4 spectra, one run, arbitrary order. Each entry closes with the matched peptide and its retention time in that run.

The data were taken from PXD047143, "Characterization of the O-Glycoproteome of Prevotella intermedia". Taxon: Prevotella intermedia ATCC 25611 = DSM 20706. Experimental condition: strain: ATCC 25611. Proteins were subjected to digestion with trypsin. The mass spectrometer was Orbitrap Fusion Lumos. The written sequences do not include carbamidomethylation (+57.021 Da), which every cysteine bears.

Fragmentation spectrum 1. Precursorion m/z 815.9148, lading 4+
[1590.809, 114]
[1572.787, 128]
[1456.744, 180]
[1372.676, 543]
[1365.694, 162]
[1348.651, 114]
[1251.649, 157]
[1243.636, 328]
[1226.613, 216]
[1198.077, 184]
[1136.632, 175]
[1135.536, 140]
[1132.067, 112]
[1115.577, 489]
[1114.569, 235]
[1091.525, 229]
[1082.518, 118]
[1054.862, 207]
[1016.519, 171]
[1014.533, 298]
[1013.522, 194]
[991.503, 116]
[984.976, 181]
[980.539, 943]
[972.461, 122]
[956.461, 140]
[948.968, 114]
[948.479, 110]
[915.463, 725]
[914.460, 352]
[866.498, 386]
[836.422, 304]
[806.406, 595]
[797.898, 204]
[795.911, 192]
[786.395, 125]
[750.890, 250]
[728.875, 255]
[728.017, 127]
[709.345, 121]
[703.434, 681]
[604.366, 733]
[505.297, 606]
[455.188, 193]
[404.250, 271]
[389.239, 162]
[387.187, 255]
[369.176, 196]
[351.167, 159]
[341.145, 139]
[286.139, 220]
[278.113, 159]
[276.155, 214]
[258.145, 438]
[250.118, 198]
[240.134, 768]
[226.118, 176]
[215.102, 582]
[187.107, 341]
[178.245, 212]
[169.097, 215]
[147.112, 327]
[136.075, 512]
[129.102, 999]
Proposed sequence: VDAN[Deamidated]GKIHYSEIKVDPQNDGVNYVVTSGLK (fairly high, 90%)
Peak labels: {"y1-H2O": 129.102, "Y immonium": 136.075, "y1": 147.112, "a2": 187.107, "b2": 215.102, "internal PQ": 226.118, "internal NY-CO": 250.118, "a3": 258.145, "internal NY": 278.113, "b3": 286.139, "internal DPQ": 341.145, "y4": 404.250, "internal DPQN": 455.188, "y5": 505.297, "y6": 604.366, "y7": 703.434, "b20 3+": 728.017, "b13 2+": 728.875, "y15 2+": 795.911, "b8": 836.422, "y8": 866.498, "b17 2+": 948.479, "y9": 980.539, "y19-H2O 2+": 1014.533, "b20-H2O 2+": 1082.518, "b20 2+": 1091.525, "y11": 1136.632, "b22 2+": 1198.077, "y12": 1251.649, "y13": 1365.694, "b13": 1456.744, "y15-H2O": 1572.787, "y15": 1590.809}
Recorded at 39.8 min

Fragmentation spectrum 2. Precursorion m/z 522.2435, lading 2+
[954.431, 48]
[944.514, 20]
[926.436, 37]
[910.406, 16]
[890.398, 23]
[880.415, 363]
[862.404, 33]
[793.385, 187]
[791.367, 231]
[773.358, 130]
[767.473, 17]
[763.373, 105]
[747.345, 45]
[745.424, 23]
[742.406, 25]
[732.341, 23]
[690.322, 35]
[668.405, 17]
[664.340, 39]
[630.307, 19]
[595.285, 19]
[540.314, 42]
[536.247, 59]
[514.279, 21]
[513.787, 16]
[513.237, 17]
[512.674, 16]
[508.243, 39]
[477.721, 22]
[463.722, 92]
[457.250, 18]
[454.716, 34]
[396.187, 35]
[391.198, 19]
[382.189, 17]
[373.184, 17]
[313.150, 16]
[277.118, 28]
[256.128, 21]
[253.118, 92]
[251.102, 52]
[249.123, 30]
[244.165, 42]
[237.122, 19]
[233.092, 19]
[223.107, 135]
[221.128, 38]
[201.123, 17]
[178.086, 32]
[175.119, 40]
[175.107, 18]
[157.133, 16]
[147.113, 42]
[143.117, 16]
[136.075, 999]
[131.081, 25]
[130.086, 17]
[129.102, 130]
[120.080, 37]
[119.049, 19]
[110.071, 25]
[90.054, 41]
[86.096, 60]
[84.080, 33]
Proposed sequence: YSERPGTYA (high, 99%)
Peak labels: {"y1": 90.054, "Y immonium": 136.075, "a2": 223.107, "b2-H2O": 233.092, "b2": 251.102, "y2": 253.118, "internal PGT": 256.128, "internal SER": 373.184, "b7 2+": 396.187, "b8 2+": 477.721, "y5": 508.243, "parent-H2O 2+": 513.237, "b4": 536.247, "y6": 664.340, "b6": 690.322, "a7": 763.373, "b7-H2O": 773.358, "b7": 791.367, "y7": 793.385, "y8-H2O": 862.404, "y8": 880.415, "a8": 926.436, "b8": 954.431}
Recorded at 23.5 min

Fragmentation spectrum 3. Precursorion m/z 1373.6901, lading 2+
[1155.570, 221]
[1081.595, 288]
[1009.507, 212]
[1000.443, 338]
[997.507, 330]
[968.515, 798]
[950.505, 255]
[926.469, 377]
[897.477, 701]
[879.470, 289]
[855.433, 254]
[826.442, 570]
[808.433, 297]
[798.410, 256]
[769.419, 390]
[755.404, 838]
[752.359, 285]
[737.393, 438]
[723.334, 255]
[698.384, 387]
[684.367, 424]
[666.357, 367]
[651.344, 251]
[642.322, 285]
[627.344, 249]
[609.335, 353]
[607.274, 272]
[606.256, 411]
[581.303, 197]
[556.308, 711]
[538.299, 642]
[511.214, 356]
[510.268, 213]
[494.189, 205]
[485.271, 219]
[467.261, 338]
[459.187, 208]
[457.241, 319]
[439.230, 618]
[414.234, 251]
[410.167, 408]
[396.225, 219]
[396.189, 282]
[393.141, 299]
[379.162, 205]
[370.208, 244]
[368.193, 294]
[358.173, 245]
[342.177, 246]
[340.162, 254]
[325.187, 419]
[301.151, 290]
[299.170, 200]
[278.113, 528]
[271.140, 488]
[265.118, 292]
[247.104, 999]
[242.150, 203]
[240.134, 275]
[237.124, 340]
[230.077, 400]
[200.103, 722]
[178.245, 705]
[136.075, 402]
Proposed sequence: AQASVVQAAAALNSAQAQAATAQLTYNN (high, 99%)
Peak labels: {"Y immonium": 136.075, "b2": 200.103, "y2-NH3": 230.077, "internal TY-CO": 237.124, "internal QL": 242.150, "y2": 247.104, "internal TY": 265.118, "b3": 271.140, "internal YN": 278.113, "internal VQA": 299.170, "internal TAQ": 301.151, "b4-H2O": 340.162, "internal QAAA": 342.177, "b4": 358.173, "internal VQAA": 370.208, "internal TYN": 379.162, "y3-NH3": 393.141, "y3": 410.167, "internal SVVQ": 414.234, "b5-H2O": 439.230, "b5": 457.241, "y4-NH3": 494.189, "y4": 511.214, "b6-H2O": 538.299, "b6": 556.308, "y5-NH3": 607.274, "b7-H2O": 666.357, "b7": 684.367, "b8-H2O": 737.393, "y6": 752.359, "b8": 755.404, "b9-H2O": 808.433, "b9": 826.442, "b10-H2O": 879.470, "b10": 897.477, "b11-H2O": 950.505, "b11": 968.515, "b12": 1081.595}
Recorded at 51.4 min

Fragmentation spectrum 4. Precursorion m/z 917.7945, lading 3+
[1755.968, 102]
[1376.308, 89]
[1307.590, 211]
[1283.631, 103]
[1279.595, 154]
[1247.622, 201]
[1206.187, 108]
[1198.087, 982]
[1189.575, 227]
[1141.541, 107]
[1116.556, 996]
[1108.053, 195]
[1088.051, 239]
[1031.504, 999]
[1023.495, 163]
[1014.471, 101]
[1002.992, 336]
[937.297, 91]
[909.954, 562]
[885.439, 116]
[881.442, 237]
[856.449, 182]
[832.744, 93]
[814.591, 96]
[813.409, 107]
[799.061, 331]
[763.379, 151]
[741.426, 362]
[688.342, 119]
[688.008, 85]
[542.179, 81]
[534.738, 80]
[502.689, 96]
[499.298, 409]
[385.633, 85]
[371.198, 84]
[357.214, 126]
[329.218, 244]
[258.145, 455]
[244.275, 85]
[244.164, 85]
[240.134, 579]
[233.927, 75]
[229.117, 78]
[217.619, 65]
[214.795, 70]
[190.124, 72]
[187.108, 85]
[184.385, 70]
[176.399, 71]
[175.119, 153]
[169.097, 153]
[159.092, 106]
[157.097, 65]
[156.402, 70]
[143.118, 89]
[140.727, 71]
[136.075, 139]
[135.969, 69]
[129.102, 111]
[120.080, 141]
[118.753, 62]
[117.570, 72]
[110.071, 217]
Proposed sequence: VSAVYGLGWGHVFNHRDDLEPINR (high, 99%)
Peak labels: {"H immonium": 110.071, "F immonium": 120.080, "Y immonium": 136.075, "W immonium": 159.092, "b2-H2O": 169.097, "y1": 175.119, "b2": 187.108, "internal DL": 229.117, "b3-H2O": 240.134, "b3": 258.145, "a4": 329.218, "b4": 357.214, "y4": 499.298, "y6": 741.426, "y12 2+": 763.379, "y7": 856.449, "y14 2+": 881.442, "y15 2+": 909.954, "y16 2+": 1002.992, "y17 2+": 1031.504, "y18 2+": 1088.051, "y19-NH3 2+": 1108.053, "y19 2+": 1116.556, "y20-NH3 2+": 1189.575, "y20 2+": 1198.087, "y21 2+": 1247.622}
Recorded at 52.5 min